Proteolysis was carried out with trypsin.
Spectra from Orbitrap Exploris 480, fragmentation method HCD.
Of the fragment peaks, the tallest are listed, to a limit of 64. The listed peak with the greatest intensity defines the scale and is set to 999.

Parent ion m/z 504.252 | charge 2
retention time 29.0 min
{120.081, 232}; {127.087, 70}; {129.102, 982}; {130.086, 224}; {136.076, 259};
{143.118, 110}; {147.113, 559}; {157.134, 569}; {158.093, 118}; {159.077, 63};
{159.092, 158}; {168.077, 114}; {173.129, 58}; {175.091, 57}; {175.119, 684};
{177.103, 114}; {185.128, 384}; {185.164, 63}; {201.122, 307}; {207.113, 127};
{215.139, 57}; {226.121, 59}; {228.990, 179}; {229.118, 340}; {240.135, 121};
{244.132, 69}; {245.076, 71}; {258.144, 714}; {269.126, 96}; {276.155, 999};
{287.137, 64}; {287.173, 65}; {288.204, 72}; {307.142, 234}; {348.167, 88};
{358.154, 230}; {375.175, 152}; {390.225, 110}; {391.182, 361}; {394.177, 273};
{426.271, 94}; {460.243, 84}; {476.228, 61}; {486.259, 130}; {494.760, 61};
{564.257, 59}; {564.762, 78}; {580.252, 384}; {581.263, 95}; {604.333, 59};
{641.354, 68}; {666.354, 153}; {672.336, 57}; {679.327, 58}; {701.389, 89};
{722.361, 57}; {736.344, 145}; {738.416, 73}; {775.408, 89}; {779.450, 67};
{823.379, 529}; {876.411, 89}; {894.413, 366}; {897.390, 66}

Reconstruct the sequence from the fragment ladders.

The neutral mass calculated from the precursor m/z 504.252 and charge 2+ is 1006.489 Da.

From a start of water plus a proton (19.018), the y ions read from the C-terminal end:
y1 147.113: +128.095 = K
y2 307.142: +160.029 = C(+57.02)
y3 394.177: +87.035 = S
y4 580.252: +186.075 = W
y5 679.327: +99.075 = V
y6 736.344: +57.017 = G
y7 823.379: +87.035 = S
y8 894.413: +71.034 = A
Subtracting the last y ion from MH+: 113.08 = L/I

Calculated mass 1006.491 Da; matched peptide IASGVWSC[Carbamidomethyl]K. Note that the steps do not separate L from I.

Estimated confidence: very strong, 99%
What each peak is:
y1-H2O+	129.102
a2+	157.134
y1+	147.113
y7+	823.379
b2+	185.128
y4+	580.252
y8+	894.413
y3+	394.177
y2+	307.142
y1-NH3+	130.086
W immonium	159.092
y6+	736.344
y8-H2O+	876.411
y5+	679.327